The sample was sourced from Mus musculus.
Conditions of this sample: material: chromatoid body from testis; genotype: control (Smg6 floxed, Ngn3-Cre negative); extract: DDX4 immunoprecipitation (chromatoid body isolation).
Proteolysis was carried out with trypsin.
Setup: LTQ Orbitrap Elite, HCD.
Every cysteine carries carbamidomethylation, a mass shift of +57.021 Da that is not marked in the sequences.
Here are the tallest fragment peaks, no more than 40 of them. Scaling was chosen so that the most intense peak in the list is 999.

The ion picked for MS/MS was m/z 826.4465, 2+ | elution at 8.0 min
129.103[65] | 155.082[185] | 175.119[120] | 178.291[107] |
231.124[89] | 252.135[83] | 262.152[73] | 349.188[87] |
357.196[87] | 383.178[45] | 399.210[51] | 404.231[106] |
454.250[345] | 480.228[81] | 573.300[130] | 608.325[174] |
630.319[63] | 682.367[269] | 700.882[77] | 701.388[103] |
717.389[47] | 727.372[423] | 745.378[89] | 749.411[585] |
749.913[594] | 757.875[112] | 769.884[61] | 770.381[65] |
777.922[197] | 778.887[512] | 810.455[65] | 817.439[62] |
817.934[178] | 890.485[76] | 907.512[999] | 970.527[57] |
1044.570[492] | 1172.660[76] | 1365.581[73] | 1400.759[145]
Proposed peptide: PGPPMKHPKPSVHSR
P(correct): 0.99
Share of listed intensity explained: 81%
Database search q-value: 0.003
Neutral mass: 1650.878 Da
Order not fixed by the main ion series: P10-V12
Fragment ions: y1 (175.119) | y2 (262.152) | y3 (399.210) | y6 (682.367) | y7 (810.455) | y8 (907.512) | y9 (1044.570) | y10 (1172.660) | y12 (1400.759) | y12++ (700.882) | y13++ (749.411) | y14++ (777.922) | b2 (155.082) | b3 (252.135) | b4 (349.188) | b5 (480.228) | b6 (608.325) | b7 (745.378) | b9 (970.527) | y8-NH3 (890.485) | b7-H2O (727.372) | a7 (717.389) | precursor-H2O++ (817.439) | precursor-NH3++ (817.934) | int. PMK (357.196) | int. GPPM (383.178) | int. PPMK (454.250) | y12++ isotope (701.388) | y13++ isotope (749.913)